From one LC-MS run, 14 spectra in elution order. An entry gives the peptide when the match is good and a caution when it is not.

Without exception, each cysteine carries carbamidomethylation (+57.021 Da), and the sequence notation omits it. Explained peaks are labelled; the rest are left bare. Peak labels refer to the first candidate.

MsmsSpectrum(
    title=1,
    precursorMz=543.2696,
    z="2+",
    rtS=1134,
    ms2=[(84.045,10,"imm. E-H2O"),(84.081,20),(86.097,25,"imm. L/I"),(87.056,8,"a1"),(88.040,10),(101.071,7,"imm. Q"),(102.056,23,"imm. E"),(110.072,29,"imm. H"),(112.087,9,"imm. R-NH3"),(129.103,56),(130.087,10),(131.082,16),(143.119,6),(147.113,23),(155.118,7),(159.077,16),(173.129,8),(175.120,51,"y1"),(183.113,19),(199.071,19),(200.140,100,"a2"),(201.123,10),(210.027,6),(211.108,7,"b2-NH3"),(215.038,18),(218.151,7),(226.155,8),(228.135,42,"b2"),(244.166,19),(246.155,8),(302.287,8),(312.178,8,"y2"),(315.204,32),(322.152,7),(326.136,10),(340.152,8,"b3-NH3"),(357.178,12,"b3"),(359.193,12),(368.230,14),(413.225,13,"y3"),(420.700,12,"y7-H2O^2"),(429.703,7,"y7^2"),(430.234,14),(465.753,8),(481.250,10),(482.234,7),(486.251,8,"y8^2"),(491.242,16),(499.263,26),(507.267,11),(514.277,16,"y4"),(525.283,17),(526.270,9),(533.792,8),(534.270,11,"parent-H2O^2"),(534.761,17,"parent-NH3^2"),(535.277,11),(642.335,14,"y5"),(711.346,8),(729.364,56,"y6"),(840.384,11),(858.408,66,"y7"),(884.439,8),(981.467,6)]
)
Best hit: NLESQTTHR (0.99)
Matched intensity: 51% | Taxon: Ectocarpus siliculosus

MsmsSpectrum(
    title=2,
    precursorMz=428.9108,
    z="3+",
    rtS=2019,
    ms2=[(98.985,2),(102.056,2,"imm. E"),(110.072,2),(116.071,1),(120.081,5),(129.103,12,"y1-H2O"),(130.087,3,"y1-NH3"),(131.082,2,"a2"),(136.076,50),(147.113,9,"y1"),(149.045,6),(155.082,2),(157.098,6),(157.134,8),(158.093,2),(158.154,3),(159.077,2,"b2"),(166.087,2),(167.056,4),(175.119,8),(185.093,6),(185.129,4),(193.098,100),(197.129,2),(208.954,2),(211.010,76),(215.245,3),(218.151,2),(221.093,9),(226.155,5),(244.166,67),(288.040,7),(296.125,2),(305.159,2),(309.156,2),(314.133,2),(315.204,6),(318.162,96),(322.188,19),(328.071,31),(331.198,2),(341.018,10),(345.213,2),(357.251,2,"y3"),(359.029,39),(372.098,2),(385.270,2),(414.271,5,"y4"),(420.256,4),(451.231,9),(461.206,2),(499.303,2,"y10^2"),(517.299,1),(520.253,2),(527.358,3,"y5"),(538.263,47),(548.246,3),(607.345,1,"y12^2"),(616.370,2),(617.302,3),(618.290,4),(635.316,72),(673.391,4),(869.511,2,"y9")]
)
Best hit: ASEKEGGVLGPLK (0.75); or ASEKEGGVLGLPK (0.10)
Two adjacent residues could be the other way round.

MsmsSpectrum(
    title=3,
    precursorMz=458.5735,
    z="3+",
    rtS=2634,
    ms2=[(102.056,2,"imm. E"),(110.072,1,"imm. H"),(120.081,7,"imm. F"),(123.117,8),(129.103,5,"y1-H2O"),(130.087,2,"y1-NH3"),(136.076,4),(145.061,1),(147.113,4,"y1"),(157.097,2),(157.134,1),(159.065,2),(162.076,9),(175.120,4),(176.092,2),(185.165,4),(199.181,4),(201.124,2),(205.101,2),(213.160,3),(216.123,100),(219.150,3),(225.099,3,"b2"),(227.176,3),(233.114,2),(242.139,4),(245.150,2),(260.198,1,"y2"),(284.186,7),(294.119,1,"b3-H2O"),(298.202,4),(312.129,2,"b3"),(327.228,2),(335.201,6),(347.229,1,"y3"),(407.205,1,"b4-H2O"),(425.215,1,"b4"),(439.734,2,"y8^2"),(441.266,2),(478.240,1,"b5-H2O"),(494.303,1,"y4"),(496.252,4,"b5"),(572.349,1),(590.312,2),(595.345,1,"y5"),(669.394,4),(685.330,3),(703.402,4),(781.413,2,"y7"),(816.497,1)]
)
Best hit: SHSIAPGETFSLK (0.90)
Matched intensity: 17% | Taxon: Ectocarpus siliculosus

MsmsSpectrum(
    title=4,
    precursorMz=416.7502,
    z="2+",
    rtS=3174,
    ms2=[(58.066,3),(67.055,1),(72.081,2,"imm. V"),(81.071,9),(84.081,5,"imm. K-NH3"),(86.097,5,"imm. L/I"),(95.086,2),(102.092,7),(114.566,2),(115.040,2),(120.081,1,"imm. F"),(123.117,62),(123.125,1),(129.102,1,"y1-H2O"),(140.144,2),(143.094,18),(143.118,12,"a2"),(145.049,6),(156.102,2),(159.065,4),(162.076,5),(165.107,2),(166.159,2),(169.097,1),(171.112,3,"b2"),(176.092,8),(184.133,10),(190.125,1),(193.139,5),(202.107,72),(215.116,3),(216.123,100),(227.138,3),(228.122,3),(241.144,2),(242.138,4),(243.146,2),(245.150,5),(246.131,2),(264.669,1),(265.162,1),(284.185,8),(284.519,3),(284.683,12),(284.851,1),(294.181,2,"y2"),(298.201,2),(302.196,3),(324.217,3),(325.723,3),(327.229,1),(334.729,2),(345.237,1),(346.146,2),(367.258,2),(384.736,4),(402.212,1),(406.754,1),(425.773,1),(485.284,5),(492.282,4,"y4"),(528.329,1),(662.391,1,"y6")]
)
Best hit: GIAVPTFK (0.90)
Matched intensity: 8% | Taxon: Ectocarpus siliculosus

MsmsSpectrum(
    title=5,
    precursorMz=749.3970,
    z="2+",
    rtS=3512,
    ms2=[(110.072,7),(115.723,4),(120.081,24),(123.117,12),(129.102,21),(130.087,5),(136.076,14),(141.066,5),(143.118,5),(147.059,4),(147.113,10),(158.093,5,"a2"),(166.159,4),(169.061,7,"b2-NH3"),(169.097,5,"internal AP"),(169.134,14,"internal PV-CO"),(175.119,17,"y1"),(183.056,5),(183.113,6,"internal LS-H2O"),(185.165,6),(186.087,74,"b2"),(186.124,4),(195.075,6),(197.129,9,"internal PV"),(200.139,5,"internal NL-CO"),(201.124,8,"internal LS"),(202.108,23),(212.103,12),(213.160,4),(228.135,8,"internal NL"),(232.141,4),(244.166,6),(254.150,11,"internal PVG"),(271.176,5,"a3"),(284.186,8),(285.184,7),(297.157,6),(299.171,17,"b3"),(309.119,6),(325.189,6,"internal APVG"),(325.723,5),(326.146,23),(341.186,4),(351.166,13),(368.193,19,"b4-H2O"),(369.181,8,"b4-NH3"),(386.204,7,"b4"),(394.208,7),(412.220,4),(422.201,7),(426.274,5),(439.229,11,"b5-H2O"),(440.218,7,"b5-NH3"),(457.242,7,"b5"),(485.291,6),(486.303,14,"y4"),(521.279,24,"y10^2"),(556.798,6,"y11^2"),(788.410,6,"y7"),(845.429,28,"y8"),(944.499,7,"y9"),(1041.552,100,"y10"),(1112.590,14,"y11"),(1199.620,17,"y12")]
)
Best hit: ANLSAPVGGNMPTLR (0.99)
Matched intensity: 62% | Taxon: Ectocarpus siliculosus

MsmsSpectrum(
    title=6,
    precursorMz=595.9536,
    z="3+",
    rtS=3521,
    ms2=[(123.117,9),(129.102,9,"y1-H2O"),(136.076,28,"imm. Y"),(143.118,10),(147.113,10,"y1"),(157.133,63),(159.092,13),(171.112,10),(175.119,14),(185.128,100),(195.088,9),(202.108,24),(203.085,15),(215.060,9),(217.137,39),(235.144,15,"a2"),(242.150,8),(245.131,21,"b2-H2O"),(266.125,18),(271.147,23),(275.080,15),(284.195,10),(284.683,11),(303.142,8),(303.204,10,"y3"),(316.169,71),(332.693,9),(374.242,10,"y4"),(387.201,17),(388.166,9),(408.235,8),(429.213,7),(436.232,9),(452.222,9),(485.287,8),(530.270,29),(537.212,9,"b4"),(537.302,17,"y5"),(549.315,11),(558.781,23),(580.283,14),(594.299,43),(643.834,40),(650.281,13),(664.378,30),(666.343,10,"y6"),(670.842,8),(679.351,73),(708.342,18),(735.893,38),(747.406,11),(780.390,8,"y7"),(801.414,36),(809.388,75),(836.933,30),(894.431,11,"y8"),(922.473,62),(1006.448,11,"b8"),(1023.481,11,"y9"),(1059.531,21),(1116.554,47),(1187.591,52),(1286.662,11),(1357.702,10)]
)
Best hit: VYCNILENNEYAGVK (0.90)
Matched intensity: 13% | Taxon: Ectocarpus siliculosus
Probably co-isolated: IAMLAVAGHLTQQNYR/3 at m/z 595.98, with y1 175.119, b2 185.128, b3 316.169, y3 452.222, y4 580.283, y5 708.342, y6 809.388, y7 922.473, y8 1059.531, y9 1116.554, y10 1187.591, y11 1286.662, y12 1357.702

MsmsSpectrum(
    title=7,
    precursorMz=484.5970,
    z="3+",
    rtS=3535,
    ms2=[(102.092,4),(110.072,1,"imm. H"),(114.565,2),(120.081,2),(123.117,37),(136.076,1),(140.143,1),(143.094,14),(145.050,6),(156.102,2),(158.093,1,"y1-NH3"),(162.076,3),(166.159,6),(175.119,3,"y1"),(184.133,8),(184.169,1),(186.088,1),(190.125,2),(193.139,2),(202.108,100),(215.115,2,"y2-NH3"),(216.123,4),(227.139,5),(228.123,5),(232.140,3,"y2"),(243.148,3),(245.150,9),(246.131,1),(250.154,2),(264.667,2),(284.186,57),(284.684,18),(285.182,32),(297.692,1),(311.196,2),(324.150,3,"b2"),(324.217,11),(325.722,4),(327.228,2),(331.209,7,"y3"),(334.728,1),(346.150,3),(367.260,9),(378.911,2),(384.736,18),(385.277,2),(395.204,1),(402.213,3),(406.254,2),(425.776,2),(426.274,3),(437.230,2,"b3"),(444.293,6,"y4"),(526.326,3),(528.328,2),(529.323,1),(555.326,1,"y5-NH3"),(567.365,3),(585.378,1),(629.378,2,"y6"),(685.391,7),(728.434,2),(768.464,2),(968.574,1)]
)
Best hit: WHLIDASGQIVGR (0.90)
Matched intensity: 7% | Taxon: Ectocarpus siliculosus

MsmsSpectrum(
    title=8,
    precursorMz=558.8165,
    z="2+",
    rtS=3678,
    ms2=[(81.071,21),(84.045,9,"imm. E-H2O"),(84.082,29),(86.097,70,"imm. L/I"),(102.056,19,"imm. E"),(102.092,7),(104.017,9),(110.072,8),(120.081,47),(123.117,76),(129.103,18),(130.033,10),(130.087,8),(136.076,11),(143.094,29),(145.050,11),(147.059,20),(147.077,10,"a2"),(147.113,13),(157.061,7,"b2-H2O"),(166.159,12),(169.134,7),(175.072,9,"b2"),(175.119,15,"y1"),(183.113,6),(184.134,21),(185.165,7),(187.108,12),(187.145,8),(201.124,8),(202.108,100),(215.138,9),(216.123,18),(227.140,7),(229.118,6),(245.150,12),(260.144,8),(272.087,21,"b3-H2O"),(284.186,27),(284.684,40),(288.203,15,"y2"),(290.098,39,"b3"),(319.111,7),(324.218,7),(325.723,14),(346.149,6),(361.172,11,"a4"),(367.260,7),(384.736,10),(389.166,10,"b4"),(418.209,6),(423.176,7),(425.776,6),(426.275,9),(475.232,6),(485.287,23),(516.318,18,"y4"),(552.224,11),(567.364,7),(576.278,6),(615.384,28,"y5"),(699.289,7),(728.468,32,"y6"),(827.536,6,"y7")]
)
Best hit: SSDVLVVELR (0.99)
Matched intensity: 29% | Taxon: Ectocarpus siliculosus

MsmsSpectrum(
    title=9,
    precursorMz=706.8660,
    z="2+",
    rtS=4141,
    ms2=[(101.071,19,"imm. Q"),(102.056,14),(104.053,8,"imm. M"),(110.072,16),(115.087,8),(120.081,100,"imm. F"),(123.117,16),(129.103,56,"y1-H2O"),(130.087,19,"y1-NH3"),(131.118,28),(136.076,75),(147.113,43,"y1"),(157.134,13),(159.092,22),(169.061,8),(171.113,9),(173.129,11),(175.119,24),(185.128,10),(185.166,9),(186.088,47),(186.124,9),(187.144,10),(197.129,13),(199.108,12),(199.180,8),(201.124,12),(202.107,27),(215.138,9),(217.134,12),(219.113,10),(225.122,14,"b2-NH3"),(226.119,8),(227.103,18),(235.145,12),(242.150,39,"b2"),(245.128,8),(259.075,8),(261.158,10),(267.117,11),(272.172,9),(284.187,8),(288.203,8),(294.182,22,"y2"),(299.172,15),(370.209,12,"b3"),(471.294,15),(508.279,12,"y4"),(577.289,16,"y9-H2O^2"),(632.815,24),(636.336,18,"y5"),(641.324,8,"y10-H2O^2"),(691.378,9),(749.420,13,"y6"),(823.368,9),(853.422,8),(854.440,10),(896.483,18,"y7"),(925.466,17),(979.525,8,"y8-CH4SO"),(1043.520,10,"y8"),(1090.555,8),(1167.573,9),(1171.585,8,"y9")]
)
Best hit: LQQM(+15.99)FIQDVFK (0.99)
Matched intensity: 40% | Taxon: Ectocarpus siliculosus

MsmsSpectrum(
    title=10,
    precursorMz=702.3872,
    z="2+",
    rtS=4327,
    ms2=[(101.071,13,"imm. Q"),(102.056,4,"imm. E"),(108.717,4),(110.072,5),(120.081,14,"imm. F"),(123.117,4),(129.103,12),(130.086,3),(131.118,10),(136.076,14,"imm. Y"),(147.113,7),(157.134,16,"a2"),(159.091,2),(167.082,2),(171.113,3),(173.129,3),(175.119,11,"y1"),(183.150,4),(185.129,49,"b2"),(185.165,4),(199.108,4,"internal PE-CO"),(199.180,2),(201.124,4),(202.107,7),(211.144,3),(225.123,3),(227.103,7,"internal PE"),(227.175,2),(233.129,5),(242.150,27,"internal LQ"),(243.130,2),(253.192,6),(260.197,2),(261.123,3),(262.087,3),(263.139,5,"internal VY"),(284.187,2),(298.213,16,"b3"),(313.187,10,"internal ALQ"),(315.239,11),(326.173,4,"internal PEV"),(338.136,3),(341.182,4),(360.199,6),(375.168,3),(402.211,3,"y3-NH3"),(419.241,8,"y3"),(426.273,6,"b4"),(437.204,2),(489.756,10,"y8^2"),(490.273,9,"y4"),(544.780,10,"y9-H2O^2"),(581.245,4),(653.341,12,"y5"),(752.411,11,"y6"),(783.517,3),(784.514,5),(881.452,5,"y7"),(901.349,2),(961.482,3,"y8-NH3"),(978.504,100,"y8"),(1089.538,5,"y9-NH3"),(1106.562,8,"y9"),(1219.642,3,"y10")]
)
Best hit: IALQPEVYAPFR (0.99)
Matched intensity: 72% | Taxon: Ectocarpus siliculosus

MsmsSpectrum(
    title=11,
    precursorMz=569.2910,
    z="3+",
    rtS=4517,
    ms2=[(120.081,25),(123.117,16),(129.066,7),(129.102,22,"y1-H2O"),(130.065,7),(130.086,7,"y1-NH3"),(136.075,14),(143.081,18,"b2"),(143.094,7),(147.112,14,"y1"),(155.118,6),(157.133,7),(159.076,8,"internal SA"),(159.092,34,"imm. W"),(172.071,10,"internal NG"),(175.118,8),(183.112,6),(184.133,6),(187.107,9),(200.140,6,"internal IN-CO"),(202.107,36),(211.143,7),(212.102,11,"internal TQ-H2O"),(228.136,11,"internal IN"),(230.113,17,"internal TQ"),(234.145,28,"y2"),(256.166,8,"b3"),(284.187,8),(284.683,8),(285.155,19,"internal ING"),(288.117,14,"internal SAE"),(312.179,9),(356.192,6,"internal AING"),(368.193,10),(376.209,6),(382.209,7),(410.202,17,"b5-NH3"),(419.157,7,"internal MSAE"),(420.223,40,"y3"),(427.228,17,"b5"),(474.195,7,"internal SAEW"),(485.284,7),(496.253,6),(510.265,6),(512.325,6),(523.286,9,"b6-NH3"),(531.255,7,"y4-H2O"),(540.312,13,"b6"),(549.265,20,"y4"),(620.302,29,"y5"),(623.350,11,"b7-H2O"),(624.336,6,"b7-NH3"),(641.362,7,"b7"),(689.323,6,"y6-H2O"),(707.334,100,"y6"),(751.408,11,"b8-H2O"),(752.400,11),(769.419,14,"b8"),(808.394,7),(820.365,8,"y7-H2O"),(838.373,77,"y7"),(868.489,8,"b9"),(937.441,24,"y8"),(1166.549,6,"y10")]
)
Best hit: AAINGLTQVMSAEWSK (0.99)
Matched intensity: 73% | Taxon: Ectocarpus siliculosus

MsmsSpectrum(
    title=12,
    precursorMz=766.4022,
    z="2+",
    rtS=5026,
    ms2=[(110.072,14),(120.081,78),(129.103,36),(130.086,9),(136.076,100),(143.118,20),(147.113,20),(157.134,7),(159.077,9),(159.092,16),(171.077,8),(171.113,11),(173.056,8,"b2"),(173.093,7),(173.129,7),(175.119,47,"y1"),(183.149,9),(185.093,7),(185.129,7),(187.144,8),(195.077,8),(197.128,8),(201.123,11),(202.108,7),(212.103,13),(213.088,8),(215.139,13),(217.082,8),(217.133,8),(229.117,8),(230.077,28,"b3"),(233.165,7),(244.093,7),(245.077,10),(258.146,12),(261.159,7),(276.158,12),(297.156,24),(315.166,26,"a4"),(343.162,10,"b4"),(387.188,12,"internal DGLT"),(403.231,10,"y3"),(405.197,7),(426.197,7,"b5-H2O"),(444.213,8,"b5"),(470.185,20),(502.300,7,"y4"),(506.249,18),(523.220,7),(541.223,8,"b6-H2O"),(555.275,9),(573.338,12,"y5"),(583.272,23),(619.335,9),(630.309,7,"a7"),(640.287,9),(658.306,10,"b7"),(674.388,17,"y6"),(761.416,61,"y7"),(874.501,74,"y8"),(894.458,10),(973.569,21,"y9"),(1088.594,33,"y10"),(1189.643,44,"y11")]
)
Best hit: GDGLTDVLSTAVLDR (0.99)
Matched intensity: 41% | Taxon: Ectocarpus siliculosus

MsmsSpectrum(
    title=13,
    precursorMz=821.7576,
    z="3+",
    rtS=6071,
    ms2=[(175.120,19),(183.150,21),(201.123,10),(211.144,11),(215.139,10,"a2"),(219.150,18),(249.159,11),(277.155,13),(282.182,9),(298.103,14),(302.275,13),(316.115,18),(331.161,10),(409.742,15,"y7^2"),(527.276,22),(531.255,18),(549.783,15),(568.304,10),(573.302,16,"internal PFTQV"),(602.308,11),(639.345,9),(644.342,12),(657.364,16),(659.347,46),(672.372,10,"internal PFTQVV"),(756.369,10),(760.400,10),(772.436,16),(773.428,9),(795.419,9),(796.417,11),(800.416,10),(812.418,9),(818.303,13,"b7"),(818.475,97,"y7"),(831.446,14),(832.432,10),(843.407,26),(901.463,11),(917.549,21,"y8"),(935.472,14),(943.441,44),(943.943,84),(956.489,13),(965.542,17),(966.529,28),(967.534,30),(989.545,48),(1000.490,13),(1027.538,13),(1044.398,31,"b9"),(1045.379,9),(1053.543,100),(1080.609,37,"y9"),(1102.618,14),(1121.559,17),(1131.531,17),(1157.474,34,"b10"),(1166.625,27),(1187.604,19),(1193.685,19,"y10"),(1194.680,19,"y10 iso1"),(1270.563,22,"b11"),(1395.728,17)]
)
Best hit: LESEEDDPELIIYVPFTQVVK (0.90)
Matched intensity: 26% | Taxon: Ectocarpus siliculosus

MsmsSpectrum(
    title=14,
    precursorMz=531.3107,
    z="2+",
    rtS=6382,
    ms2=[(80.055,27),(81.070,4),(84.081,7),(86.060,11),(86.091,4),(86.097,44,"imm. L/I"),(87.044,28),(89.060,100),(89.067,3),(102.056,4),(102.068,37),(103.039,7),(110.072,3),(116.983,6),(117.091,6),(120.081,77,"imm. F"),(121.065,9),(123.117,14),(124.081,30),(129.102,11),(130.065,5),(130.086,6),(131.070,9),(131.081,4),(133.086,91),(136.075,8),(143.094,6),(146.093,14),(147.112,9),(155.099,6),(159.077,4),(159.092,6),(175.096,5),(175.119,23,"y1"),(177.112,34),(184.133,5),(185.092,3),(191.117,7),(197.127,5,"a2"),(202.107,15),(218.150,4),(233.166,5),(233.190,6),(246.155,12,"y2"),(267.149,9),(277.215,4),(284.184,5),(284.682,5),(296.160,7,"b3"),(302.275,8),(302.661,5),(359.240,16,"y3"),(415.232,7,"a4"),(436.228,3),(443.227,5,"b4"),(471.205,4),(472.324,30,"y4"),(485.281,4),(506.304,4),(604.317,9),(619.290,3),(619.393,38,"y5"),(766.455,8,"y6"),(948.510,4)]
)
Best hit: (-17.03)-QLAFFLLAR (0.99)
Matched intensity: 30% | Taxon: Ectocarpus siliculosus

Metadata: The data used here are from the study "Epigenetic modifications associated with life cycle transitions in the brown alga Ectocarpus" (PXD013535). Source species: Ectocarpus siliculosus. The peptides come from proteins digested with trypsin. Instrument: Q Exactive HF-X (fragmentation by HCD).